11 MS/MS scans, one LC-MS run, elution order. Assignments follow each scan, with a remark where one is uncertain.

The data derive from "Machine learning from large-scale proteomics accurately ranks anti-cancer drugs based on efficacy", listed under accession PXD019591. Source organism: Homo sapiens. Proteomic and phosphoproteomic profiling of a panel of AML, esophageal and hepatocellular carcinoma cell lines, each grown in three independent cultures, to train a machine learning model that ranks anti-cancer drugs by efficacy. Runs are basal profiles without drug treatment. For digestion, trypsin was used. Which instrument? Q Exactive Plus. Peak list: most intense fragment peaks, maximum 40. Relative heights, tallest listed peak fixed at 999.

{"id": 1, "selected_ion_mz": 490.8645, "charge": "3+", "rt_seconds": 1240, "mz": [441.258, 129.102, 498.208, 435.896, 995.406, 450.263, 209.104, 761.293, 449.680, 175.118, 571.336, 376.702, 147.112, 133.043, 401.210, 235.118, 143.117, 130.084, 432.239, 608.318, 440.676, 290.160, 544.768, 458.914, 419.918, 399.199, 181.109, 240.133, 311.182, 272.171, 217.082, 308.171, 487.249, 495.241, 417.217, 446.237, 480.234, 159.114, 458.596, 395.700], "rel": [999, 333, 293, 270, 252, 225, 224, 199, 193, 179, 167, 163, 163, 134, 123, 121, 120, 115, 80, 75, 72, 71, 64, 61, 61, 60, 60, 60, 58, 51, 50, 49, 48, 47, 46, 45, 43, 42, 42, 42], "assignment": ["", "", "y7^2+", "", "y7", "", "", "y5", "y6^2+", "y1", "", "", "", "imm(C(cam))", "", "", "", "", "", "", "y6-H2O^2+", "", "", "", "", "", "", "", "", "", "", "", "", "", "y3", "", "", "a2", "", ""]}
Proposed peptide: VSEC(cam)PHTY(ph)QNR, 95%
Modifications: carbamidomethylation on C4 and phosphorylation on Y8; Calculated mass: 1469.5759 Da; Order not fixed by the main ion series: V1-C4, T7-Y8, Q9-N10

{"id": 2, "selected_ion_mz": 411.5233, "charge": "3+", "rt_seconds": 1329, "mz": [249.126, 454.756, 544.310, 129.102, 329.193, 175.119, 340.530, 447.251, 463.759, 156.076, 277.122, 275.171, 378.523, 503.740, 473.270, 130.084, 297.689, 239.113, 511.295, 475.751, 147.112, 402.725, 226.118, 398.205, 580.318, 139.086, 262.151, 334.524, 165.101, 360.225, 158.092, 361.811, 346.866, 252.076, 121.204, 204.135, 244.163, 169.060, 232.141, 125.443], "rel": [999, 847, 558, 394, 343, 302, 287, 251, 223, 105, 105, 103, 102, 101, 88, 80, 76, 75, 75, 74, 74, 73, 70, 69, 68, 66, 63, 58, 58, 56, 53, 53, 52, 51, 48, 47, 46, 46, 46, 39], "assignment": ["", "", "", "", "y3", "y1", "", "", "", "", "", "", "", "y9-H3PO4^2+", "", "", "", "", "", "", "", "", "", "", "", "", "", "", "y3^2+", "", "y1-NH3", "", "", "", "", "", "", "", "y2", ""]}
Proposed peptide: KSRVS(ph)VS(ph)PGR, 25%; or KS(ph)RVSVS(ph)PGR, 15%
These differ only in where the modification sits.

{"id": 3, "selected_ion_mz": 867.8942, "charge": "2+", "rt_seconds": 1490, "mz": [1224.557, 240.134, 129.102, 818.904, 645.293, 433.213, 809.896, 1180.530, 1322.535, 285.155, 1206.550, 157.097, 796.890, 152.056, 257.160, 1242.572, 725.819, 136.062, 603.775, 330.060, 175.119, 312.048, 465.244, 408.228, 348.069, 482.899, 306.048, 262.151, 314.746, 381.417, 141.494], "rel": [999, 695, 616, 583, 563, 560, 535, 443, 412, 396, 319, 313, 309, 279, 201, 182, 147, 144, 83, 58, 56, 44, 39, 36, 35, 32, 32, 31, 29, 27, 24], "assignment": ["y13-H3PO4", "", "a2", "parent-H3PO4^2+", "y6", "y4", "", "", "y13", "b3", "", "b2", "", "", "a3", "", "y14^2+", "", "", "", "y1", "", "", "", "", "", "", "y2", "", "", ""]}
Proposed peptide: GVQKPAGPSTS(ph)PDGNSR, 75%; or GVQKPAGPS(ph)TSPDGNSR, 10%
These differ only in where the modification sits.

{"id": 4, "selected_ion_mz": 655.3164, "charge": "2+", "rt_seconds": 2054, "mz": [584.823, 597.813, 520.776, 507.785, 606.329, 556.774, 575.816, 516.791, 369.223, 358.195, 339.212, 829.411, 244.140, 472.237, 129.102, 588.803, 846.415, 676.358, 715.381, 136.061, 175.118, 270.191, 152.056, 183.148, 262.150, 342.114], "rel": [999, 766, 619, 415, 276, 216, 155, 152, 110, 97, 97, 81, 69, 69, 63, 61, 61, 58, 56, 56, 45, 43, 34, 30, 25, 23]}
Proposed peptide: no reliable match

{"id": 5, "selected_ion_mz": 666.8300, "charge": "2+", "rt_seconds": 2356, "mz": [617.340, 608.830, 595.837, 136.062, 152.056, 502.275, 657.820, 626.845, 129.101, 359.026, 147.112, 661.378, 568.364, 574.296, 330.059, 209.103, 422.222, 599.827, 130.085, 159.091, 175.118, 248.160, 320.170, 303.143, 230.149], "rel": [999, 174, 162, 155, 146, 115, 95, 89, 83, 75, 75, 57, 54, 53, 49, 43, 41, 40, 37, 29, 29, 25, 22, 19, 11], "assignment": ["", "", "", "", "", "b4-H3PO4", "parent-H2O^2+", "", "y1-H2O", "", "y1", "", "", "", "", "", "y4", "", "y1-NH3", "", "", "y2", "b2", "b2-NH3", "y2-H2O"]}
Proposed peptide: YRLS(ph)PTLSSTK, 95%
Modifications: phosphorylation on S4; Calculated mass: 1331.6486 Da; Order not fixed by the main ion series: Y1-R2, L3-L7

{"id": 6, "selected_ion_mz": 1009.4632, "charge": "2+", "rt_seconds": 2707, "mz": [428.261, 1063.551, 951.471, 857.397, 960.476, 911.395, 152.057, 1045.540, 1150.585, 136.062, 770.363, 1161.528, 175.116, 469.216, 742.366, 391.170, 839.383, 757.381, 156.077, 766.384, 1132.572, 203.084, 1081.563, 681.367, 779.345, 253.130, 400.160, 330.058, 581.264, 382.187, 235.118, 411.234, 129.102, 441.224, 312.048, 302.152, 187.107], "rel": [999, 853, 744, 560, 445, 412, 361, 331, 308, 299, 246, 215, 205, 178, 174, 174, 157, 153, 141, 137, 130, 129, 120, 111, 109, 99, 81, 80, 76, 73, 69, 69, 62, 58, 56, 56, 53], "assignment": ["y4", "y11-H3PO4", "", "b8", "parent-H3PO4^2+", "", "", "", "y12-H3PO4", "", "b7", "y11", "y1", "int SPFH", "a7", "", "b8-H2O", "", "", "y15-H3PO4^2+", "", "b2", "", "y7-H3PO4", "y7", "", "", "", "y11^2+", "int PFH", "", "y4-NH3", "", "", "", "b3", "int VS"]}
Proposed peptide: AMVSPFHSPPSTPSS(ph)PGVR, 80%; or AMVSPFHSPPSTPS(ph)SPGVR, 5%
These differ only in where the modification sits.

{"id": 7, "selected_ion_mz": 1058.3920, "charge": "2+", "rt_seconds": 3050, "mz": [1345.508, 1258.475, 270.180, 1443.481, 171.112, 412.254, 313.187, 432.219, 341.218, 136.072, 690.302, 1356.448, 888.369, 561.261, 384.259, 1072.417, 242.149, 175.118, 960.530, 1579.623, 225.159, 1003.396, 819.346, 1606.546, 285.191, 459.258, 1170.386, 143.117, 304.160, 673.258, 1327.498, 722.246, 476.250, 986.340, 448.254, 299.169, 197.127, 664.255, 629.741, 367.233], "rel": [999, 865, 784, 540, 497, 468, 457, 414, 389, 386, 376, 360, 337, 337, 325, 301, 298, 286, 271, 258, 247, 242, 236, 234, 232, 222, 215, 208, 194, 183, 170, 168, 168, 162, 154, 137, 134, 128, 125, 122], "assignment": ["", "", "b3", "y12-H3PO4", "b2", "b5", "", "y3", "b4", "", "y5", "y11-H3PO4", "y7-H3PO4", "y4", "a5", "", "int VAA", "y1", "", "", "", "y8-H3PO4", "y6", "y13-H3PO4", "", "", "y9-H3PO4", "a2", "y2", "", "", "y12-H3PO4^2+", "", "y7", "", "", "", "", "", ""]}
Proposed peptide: GLVAAYSGES(ph)DS(ph)EEEQER, 98%
Modifications: phosphorylation on S10 and phosphorylation on S12; Calculated mass: 2114.7719 Da; Order not fixed by the main ion series: G1-L2, Y6-D11

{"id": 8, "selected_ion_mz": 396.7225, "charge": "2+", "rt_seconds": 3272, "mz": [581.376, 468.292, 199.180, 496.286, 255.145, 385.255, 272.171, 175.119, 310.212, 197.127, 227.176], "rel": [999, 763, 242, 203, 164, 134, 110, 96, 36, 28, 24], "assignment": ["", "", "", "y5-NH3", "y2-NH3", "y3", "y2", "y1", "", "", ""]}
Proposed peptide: (pyro)-QAPAGLPR, 75%

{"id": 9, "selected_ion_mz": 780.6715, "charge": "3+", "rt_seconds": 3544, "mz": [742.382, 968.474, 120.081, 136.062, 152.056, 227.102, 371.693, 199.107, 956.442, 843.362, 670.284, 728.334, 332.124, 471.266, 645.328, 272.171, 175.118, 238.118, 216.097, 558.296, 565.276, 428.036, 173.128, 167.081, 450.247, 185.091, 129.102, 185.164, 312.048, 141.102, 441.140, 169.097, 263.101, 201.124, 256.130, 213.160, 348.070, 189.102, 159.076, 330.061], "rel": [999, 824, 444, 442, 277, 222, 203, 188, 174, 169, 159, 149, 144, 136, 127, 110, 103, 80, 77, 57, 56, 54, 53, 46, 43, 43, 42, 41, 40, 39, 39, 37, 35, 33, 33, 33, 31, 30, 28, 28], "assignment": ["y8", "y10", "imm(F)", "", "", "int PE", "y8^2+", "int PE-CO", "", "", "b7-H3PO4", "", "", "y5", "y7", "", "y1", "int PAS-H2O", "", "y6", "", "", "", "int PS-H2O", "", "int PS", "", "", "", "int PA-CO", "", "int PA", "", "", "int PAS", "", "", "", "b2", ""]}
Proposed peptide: SAMDS(ph)PVPASMFAPEPSSPGAAR, 75%; or SAMDSPVPAS(ph)MFAPEPSSPGAAR, 10%
These differ only in where the modification sits.

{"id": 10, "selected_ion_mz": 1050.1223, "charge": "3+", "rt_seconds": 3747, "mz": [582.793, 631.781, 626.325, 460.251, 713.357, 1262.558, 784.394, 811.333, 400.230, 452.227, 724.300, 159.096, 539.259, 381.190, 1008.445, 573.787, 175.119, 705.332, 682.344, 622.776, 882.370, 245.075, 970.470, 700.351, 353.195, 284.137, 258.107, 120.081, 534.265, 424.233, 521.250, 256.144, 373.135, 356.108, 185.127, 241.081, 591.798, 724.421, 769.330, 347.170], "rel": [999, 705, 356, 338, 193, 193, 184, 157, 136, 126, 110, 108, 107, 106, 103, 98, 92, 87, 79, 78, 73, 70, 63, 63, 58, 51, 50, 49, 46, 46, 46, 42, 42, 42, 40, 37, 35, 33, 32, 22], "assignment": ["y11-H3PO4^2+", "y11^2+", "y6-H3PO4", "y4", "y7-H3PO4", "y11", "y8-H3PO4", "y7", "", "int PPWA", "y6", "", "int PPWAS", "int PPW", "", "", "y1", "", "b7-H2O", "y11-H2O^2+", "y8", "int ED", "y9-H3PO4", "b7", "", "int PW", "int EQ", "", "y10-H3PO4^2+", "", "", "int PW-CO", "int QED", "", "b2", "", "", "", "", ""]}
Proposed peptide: LALDGETLGEEEQEDEQPPWASPS(ph)PTSR, 90%
Modifications: phosphorylation on S24; Calculated mass: 3147.3558 Da; Order not fixed by the main ion series: L1-A2, L3-T7, L8-Q17, P18-W20, P23-S24, P25-S27

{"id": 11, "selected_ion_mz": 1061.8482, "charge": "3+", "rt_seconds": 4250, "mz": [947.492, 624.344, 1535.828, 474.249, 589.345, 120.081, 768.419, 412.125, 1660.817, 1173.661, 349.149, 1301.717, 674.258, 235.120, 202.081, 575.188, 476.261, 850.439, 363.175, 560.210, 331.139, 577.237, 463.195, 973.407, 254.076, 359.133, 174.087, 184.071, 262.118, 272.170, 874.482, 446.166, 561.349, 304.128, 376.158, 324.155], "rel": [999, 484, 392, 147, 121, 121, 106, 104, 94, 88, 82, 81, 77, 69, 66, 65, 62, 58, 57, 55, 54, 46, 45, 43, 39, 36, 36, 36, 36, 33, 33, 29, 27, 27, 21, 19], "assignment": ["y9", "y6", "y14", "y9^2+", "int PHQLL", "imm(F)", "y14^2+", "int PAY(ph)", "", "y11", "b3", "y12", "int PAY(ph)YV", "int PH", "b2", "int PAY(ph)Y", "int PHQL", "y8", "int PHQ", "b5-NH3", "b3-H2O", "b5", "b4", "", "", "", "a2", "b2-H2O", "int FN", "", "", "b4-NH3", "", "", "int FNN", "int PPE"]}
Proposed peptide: NSFNNPAY(ph)YVLEGVPHQLLPPEPPSPAR, 45%; or NSFNNPAYY(ph)VLEGVPHQLLPPEPPSPAR, 45%
These differ only in where the modification sits.